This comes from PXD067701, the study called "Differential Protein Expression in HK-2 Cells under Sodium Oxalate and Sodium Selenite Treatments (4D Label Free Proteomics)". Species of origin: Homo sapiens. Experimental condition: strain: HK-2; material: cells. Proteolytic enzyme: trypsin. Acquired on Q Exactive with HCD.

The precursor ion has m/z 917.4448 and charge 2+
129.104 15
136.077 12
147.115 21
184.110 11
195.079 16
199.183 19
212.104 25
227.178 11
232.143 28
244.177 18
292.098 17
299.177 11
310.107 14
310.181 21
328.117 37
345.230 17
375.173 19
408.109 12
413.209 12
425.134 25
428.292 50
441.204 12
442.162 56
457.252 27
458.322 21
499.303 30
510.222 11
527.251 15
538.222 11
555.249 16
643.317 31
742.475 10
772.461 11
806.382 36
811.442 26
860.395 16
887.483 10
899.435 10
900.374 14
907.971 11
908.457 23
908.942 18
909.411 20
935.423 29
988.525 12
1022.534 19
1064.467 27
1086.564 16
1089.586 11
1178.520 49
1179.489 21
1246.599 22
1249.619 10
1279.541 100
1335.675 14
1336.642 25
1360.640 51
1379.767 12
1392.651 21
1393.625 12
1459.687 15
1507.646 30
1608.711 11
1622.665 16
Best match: VSGMVNC[+57.0215]NDDQGVLLGR (good)
Molecular formula: C73H124N24O27S2 | Theoretical neutral mass: 1832.8509 Da | Precursor error: +13.2 ppm | Organism: Homo sapiens | Termini: one end was not made by the enzyme | Stretches of unproven order: V1-M4, N8-L14, G16-R17
Ion assignments: 1360.640: y12, 232.143: y2, 1246.599: y11, 375.173: b4, 345.230: y3, 1086.564: y10